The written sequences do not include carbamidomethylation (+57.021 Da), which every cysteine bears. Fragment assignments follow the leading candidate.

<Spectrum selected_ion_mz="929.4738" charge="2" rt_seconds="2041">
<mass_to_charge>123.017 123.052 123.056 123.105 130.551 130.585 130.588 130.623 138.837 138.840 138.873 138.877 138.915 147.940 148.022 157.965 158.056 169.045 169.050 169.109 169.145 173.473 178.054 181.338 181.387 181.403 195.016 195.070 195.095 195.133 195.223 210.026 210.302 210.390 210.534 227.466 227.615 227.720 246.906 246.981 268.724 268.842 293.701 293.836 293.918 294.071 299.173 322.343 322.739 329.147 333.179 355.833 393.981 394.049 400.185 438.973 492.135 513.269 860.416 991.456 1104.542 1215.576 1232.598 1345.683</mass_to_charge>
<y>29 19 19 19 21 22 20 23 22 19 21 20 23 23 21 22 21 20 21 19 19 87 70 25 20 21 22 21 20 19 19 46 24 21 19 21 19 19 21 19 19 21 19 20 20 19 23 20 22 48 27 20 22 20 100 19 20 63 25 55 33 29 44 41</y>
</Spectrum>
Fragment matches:
  333.179 y3 +DAK
  860.416 y8
  991.456 y9 +M
  1104.542 y10 +I
  1232.598 y11 +Q
  1345.683 y12 +I
  329.147 b3 +DVN
  400.185 b4 +A
  513.269 b5 +L
  1215.576 y11-17
  299.173 int(NAL)
Interpretation: DVNALIQIMNENGIDAK
How sure: 99%
PTMs: none
Molecular formula: C78H132N22O28S
Precursor mass error: +1.5 ppm
Share of listed intensity explained: 28%
Backbone bonds with an ion: 8 of 16
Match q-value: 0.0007
Taxon: Kuenenia stuttgartiensis
Neutral mass: 1856.933 Da
Residues whose order the peaks leave open: D1-N3, N10-I14, D15-K17

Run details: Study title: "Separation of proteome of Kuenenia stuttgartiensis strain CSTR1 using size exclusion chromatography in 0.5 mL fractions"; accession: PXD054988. Taxon: Candidatus Kuenenia stuttgartensis. Digested with trypsin. Fragmentation: HCD; instrument: Orbitrap Fusion.